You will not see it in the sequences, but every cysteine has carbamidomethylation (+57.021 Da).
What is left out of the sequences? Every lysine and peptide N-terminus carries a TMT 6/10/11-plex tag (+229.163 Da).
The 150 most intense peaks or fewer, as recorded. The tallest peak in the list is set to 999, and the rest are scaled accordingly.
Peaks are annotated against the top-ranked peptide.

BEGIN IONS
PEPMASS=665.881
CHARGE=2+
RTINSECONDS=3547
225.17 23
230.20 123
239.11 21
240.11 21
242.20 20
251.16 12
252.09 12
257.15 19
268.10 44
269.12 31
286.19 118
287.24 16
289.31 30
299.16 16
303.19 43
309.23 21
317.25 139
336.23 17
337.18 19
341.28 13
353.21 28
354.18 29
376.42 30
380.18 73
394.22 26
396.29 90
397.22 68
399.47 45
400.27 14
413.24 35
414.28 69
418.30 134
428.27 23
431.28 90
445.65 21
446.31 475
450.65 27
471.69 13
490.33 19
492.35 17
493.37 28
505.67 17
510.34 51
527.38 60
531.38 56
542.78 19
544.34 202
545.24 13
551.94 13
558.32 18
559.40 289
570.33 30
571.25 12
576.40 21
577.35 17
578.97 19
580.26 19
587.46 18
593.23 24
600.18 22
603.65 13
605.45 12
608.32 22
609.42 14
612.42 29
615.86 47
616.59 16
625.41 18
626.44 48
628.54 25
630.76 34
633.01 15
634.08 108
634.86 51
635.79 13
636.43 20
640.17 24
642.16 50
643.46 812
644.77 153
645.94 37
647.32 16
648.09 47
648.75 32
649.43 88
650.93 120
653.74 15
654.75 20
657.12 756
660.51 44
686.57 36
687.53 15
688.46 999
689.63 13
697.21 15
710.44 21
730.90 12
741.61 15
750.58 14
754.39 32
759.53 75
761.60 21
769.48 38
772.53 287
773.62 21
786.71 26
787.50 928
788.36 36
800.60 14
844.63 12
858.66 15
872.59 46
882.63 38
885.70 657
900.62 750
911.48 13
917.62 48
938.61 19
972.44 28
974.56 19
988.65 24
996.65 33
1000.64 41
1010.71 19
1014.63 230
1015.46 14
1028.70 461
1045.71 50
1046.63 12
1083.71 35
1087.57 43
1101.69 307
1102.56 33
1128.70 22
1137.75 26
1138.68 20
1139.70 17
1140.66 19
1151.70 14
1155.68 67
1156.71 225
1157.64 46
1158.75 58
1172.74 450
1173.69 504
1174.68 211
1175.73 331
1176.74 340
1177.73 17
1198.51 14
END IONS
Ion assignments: 286.19 -> y2-NH3, 289.31 -> a1, 303.19 -> y2, 317.25 -> b1, 414.28 -> y3-NH3, 418.30 -> a2, 428.27 -> b2-H2O, 431.28 -> y3, 446.31 -> b2, 527.38 -> y4-NH3, 531.38 -> a3, 544.34 -> y4, 545.24 -> y4 isotope, 559.40 -> b3, 626.44 -> y5-NH3, 643.46 -> y5, 657.12 -> parent-H2O²⁺, 688.46 -> b4, 689.63 -> b4 isotope, 759.53 -> a5, 769.48 -> b5-H2O, 772.53 -> y6, 773.62 -> y6 isotope, 787.50 -> b5, 788.36 -> b5 isotope, 872.59 -> a6, 882.63 -> b6-H2O, 885.70 -> y7, 900.62 -> b6, 996.65 -> y8-H2O, 1000.64 -> a7, 1014.63 -> y8, 1015.46 -> y8 isotope, 1028.70 -> b7, 1128.70 -> a8, 1156.71 -> b8, 1157.64 -> b8 isotope
Candidate: SELEVLQQR
How sure: 99%
Modifications: only the fixed ones | Molecular formula: C54[13C]4H100N15[15N]O19 | Monoisotopic mass: 1329.7455 Da | Intensity explained: 61% | Bond coverage: 8 of 8 | From protein: Pericentrin (PCNT, O95613) | Residues: 1121-1129 | Measured neutral mass: 1329.747 Da | Order taken from the database: none

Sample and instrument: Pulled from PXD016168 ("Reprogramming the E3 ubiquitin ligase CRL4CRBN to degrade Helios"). The analysed material came from Homo sapiens. The sample: run type: fraction series; strain: Jurkat; material: cells; health: T-cell acute lymphoblastic leukemia cell line; time: 4 hours; tmt channels: vehicle (DMSO) x3, ALV1 1 µM, ALV2 1 µM; fraction: 17. The digestion used trypsin. The measurements used Orbitrap Fusion Lumos as the mass spectrometer and CID for fragmentation. The fragment scans are low resolution (about ±0.5 m/z).